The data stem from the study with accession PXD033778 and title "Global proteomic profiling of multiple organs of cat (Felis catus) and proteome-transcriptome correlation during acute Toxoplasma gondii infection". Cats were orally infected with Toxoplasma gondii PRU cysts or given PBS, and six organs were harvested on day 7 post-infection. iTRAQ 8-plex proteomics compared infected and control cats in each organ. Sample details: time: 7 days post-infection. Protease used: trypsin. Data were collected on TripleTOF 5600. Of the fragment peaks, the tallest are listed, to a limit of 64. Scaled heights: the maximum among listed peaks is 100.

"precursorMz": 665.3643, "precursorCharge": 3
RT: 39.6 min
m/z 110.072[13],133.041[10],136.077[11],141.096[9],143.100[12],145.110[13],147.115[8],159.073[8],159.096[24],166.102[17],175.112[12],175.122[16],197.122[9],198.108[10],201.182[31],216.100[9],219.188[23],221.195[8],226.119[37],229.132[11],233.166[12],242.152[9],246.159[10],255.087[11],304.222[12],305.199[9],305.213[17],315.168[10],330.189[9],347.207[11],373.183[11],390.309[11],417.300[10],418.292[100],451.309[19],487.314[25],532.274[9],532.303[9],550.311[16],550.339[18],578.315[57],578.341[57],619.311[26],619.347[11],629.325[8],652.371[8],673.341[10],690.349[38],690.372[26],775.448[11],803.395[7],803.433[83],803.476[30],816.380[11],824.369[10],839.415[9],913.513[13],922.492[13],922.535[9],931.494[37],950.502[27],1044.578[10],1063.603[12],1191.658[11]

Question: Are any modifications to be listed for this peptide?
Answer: Yes - an iTRAQ 8-plex tag on the N-terminus and carbamidomethylation on C2.

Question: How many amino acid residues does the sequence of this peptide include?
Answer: It has 15 residues.

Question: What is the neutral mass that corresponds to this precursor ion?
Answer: First m/z − 1.00728, then × 3: 1993.071 Da.

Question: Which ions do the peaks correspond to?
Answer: 175.12: y1 +R; 246.16: y2 +A; 347.21: y3 +T; 532.27: y5 +AN; 619.31: y6 +S; 690.35: y7 +A; 931.49: y9 +QL; 1044.58: y10 +L; 418.29: b1 +(itraq8)-L; 803.43: b4 +C(cam)PQ; 950.50: b5 +F; 1063.60: b6 +L; 1191.66: b7 +Q; 229.13: y2-NH3; 390.31: a1; 550.34: a2; 775.45: a4; 373.18: int. PQF; 133.04: immonium C(cam); 305.21: intact tag

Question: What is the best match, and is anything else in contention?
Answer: (itraq8)-LC(cam)PQFLQLASANTAR (0.99)

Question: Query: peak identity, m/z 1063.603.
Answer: m/z 1063.603 is identified as b6, representing the first 6 residues (LCPQFL), charge 1+.

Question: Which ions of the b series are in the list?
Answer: b1, b4, b5, b6 and b7.

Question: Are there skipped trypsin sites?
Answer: It has none.

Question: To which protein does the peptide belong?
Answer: STAM binding protein (STAMBP, A0ABI7XGZ9), residues 334 to 348.